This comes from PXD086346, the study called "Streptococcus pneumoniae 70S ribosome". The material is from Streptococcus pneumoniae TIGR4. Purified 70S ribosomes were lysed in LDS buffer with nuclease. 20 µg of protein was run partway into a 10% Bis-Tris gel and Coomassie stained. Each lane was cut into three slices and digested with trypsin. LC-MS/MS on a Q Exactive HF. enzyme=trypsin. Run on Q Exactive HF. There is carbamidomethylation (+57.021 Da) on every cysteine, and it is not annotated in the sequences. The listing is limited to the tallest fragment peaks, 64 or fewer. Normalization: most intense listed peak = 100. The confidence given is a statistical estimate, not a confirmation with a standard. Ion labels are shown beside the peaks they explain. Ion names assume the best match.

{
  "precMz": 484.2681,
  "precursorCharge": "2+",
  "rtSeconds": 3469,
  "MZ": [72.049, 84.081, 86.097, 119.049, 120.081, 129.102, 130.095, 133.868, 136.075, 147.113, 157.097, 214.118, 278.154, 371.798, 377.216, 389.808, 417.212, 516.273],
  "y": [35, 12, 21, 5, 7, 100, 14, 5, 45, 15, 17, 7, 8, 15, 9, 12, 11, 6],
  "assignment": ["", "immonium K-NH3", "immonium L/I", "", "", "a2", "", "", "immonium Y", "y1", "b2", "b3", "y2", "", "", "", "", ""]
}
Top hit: GVGLYTVMK
Estimated probability: 0.99
PTMs: none
Elemental formula: C44H74N10O12S
Mass error: +0.8 ppm
Explained intensity: 65%
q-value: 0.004
From protein: Sensor histidine kinase BlpH (blpH, A0A0H2UNS8)
Position in protein: 409-417
Organism: Streptococcus pneumoniae
Neutral mass: 966.522 Da
Order not shown by the fragments: G1-V2, L4-V7